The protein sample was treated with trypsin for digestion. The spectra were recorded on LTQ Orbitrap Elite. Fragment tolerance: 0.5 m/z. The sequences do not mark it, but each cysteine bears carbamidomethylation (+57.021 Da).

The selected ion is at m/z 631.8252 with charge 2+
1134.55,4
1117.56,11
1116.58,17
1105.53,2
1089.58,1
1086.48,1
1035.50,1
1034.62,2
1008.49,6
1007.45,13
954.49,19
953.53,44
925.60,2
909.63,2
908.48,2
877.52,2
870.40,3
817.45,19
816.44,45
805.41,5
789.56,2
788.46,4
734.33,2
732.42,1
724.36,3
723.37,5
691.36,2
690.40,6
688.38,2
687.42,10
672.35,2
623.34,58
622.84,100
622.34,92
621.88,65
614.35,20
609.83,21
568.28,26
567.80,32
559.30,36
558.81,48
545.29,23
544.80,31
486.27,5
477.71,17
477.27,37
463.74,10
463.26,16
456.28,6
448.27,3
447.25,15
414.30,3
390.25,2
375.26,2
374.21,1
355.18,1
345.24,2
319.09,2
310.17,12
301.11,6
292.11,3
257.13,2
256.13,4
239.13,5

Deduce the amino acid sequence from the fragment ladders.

Precursor: m/z 631.8252; charge: 2+; neutral mass: 1261.636 Da.

From a start of water plus a proton (19.018), the y ions read from the C-terminal end:
y2 310.17: +291.15 = a gap that may be C(+57.02) + M, or K/Q + Y (this step gives no order)
y3 447.25: +137.08 = H
y5 723.37: +276.12 = a gap that may be E + F, or E + M(+15.99), or L/I + Y (this step gives no order)
y6 870.40: +147.03 = F
y7 1007.45: +137.05 = H
From the last y ion to the intact peptide (MH+): 255.19 = a gap that may be R + V (this step gives no order)

b ions read from the N-terminal end; the starting point is a proton (1.007):
b2 256.13: +255.12 = a gap that may be R + V (this step gives no order)
b(n) 687.42: +431.29 = a gap of unknown composition
b(n) 816.44: +129.02 = E
b(n) 953.53: +137.09 = H
b(n) 1116.58: +163.05 = Y
Gap between the last b ion and the whole peptide (MH+, less water): 128.05 = K/Q

The complement of y 723.37 lies 147.14 from b 687.42: F

Putting the steps together: [gap 255.12]HFFEHY(K/Q). This is not a full sequence.

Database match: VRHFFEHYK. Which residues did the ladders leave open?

255.12 = VR (calculated 255.170)
Whole peptide: calculated 1261.636 Da, measured 1261.636.

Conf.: 0.99
Matched peaks: 310.17 [y2], 447.25 [y3], 723.37 [y5], 870.40 [y6], 1007.45 [y7], 256.13 [b2], 687.42 [b5], 816.44 [b6], 953.53 [b7], 477.27 [b7²⁺], 1116.58 [b8], 558.81 [b8²⁺], 292.11 [y2-H2O], 239.13 [b2-NH3], 375.26 [b3-H2O], 788.46 [a6], 622.84 [parent-H2O²⁺], 448.27 [y3 iso1], 688.38 [b5 iso1], 724.36 [y5 iso1], 817.45 [b6 iso1], 954.49 [b7 iso1], 1008.49 [y7 iso1], 1117.56 [b8 iso1]